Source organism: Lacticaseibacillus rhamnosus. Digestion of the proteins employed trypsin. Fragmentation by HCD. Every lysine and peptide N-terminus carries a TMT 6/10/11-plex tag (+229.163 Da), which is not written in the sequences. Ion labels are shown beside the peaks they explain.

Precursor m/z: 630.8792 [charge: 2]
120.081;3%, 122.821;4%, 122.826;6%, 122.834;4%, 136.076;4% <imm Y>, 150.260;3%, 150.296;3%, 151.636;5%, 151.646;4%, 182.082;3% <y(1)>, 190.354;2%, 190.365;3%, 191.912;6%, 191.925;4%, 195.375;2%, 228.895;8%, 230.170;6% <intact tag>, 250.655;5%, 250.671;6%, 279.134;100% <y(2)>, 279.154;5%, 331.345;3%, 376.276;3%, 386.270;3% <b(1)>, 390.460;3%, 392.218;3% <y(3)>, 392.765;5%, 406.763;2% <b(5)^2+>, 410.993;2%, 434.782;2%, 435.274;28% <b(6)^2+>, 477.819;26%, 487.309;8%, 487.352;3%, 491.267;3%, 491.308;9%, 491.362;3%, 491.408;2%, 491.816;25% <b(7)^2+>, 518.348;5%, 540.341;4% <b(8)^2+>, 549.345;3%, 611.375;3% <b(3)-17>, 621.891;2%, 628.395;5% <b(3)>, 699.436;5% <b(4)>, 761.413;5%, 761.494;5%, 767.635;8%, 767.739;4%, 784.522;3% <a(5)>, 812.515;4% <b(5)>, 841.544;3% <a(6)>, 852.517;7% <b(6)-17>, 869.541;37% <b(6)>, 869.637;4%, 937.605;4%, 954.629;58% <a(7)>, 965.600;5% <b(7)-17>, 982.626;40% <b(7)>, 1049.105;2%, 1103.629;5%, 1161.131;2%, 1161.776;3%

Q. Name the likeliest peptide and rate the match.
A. RIEALGLPY
Confidence: confident, 99%
Lower-ranked matches: none in contention

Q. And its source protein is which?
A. SDR family oxidoreductase (E6L36_04235, A0AB74IAR3), residues 123 to 131 (shared; other genes: 2).